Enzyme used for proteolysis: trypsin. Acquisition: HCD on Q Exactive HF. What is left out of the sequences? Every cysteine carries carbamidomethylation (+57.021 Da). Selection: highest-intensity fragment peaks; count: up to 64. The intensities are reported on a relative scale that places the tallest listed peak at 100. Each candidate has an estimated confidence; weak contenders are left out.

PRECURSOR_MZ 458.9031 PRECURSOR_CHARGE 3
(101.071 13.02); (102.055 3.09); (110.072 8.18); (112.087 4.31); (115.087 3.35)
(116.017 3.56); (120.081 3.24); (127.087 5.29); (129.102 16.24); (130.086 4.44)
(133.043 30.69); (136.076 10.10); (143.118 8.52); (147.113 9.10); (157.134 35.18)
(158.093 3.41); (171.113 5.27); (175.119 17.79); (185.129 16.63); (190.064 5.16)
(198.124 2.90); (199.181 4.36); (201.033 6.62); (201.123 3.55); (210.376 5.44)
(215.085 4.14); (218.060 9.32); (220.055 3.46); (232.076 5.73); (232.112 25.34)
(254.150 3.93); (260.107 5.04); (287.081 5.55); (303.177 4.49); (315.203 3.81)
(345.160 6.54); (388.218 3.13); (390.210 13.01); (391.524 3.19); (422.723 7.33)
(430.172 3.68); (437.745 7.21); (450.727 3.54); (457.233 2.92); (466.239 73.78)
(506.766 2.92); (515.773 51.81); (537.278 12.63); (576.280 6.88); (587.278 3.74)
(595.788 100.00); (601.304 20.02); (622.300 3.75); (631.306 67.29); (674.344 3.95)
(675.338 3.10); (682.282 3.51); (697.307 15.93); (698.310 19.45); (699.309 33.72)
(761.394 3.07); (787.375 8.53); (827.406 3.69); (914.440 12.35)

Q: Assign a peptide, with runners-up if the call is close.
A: LACVSSRPGQSGR [very strong, 99%]

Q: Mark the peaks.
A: Q immonium = 101.071, R-NH3 immonium = 112.087, C(cam) immonium = 133.043, a_2 = 157.134, y_1-NH3 = 158.093, y_1 = 175.119, b_2 = 185.129, internal-AC = 232.076, internal-CV-CO = 232.112, internal-CV = 260.107, b_3 = 345.160, y_8++ = 422.723, y_9-H2O++ = 457.233, y_9++ = 466.239, y_10-H2O++ = 506.766, y_10++ = 515.773, y_11-NH3++ = 587.278, y_11++ = 595.788, y_6 = 601.304, y_12-H2O++ = 622.300, y_12++ = 631.306, y_8-NH3 = 827.406, y_9-NH3 = 914.440